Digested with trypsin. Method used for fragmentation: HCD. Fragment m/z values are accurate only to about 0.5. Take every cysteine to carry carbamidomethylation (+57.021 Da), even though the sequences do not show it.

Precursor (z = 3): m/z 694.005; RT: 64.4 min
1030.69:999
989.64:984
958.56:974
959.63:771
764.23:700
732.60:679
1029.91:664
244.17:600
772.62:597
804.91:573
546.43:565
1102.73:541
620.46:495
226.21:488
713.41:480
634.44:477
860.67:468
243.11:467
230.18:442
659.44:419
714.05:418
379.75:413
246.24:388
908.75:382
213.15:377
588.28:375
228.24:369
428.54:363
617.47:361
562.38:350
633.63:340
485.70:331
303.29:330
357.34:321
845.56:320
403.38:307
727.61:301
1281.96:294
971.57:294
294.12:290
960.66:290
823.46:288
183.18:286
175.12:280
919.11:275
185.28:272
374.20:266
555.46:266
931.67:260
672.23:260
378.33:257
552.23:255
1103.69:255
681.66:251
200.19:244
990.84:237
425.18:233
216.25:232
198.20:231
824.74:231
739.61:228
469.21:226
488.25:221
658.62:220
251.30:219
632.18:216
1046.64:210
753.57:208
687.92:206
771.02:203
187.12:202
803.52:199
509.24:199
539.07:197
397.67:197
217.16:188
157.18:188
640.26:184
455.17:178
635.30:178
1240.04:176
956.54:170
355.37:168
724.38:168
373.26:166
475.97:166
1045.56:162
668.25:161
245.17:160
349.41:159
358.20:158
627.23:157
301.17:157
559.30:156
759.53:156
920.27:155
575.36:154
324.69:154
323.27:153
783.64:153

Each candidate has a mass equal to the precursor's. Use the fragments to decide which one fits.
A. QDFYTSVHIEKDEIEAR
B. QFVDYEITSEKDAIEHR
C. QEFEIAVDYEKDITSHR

Option A, QDFYTSVHIEKDEIEAR.

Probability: 99%
Fragment assignments: y1-H2O+ 157.18, y1+ 175.12, a2+ 216.25, y2-H2O+ 228.24, b2+ 244.17, y2+ 246.24, b3-H2O+ 373.26, b3-NH3+ 374.20, y4+ 488.25, b9++ 546.43, y9++ 552.23, y5+ 617.47, y10++ 620.46, y12++ 713.41, y6+ or b12++ 732.60, y13++ 764.23, b7-H2O+ 823.46, y14++ 845.56, y7+ 860.67, y15++ 919.11, y8+ 989.64, y8+ iso1 990.84, y9+ 1102.73, y9+ iso1 1103.69